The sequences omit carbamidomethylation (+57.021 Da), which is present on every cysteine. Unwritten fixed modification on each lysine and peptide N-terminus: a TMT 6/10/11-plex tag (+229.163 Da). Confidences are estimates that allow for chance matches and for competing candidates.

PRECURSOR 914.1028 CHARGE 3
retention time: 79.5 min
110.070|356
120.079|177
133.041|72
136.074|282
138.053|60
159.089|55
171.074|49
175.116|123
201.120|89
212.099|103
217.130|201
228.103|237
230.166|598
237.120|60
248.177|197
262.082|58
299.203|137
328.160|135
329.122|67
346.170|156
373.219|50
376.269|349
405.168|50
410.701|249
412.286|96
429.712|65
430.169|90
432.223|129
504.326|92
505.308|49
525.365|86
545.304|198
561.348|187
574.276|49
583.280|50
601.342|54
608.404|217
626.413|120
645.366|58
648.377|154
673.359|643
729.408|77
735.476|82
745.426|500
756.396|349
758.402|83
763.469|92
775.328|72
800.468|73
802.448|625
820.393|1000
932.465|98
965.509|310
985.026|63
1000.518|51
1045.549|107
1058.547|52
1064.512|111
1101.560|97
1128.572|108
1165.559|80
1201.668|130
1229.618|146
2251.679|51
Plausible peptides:
1) SDIQM(ox)PFTCSVTYYGPSGQK (99%)
Mods: oxidation on M5 | Elemental formula: C115[13C]8H188N26[15N]2O38S2 | Theoretical neutral mass: 2739.3290 Da | Error: -15.5 ppm | From protein: CD166 antigen (Alcam, Q61490) | Taxon: Mus musculus
Peaks accounted for: 376.269 is y1, 504.326 is y2, 561.348 is y3, 648.377 is y4, 745.426 is y5, 373.219 is y5^2, 802.448 is y6, 965.509 is y7, 1128.572 is y8, 1229.618 is y9, 432.223 is b2, 545.304 is b3, 673.359 is b4, 820.393 is b5, 1064.512 is b7, 1165.559 is b8, 756.396 is b5-64, 1000.518 is b7-64, 1101.560 is b8-64, 645.366 is a4, 201.120 is int(VT), 262.082 is int(TC), 328.160 is int(PFT-18), 346.170 is int(PFT), 405.168 is int(YGPS), 120.079 is F immonium, 133.041 is C(cam) immonium, 136.074 is Y immonium, 230.166 is tag ion

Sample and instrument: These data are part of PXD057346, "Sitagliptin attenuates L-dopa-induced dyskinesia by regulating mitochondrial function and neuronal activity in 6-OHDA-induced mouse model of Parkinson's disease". Organism of origin: Mus musculus. Sample conditions: run type: fraction series; material: striatum; mixed conditions: vehicle + L-dopa and sitagliptin + L-dopa; fraction: fraction 11. The peptides come from proteins digested with trypsin. Which instrument and fragmentation? Orbitrap Exploris 240 and HCD.